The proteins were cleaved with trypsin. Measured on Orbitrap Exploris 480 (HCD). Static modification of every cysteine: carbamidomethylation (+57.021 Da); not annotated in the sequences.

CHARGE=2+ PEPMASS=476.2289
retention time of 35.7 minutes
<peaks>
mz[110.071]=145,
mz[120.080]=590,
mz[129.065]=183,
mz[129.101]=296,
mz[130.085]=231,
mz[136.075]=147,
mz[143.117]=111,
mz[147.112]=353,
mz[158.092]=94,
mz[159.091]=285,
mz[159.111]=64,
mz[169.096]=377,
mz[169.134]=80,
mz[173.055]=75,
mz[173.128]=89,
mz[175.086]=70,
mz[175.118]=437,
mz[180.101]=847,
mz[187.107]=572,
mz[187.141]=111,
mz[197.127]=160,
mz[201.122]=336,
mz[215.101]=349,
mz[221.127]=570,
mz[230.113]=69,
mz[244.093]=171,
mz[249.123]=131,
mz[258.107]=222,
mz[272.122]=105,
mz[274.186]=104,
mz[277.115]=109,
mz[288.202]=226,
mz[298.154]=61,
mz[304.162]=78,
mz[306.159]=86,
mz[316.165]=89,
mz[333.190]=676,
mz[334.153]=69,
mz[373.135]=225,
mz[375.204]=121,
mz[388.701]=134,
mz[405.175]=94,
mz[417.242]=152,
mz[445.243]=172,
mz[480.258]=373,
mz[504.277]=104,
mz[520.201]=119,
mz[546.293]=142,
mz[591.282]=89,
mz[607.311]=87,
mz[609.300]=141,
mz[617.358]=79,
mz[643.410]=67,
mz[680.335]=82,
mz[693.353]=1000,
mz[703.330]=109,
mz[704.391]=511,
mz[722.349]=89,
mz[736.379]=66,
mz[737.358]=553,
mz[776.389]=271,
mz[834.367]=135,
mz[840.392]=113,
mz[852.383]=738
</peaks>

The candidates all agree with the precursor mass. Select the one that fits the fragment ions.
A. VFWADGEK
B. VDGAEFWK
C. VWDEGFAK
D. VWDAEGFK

B
Matching the b and y ions to the spectrum gives 2 for A, 9 for B, 2 for C and 2 for D.

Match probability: 0.99
Peak annotations: 120.080 -> imm F, 129.101 -> y1-H2O, 130.085 -> y1-NH3, 147.112 -> y1, 159.091 -> imm W, 187.107 -> a2, 215.101 -> b2, 244.093 -> internal-DGA, 258.107 -> internal-GAE, 272.122 -> b3, 316.165 -> y2-NH3, 333.190 -> y2, 373.135 -> internal-DGAE, 405.175 -> internal-GAEF, 480.258 -> y3, 609.300 -> y4, 680.335 -> y5, 737.358 -> y6, 834.367 -> y7-H2O, 852.383 -> y7